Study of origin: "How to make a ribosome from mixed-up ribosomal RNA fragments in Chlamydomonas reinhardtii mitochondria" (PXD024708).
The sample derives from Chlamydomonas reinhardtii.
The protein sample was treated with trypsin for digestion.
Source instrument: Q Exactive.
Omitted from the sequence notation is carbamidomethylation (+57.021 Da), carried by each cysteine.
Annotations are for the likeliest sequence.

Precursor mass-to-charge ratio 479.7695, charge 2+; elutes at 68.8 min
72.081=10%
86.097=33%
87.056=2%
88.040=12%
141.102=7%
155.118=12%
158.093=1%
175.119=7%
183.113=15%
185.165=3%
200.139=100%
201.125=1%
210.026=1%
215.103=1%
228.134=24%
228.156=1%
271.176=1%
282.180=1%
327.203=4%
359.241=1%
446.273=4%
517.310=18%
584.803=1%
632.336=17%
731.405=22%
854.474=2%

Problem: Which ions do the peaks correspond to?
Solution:
175.119  y1 +R
359.241  y3 +AL
446.273  y4 +S
517.310  y5 +A
632.336  y6 +D
731.405  y7 +V
228.134  b2 +NI
327.203  b3 +V
158.093  y1-NH3
271.176  y2-NH3
87.056  a1
200.139  a2
215.103  int VD
72.081  V immonium
86.097  L/I immonium
88.040  D immonium

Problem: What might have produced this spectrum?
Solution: NIVDASALR (almost certain, 99%)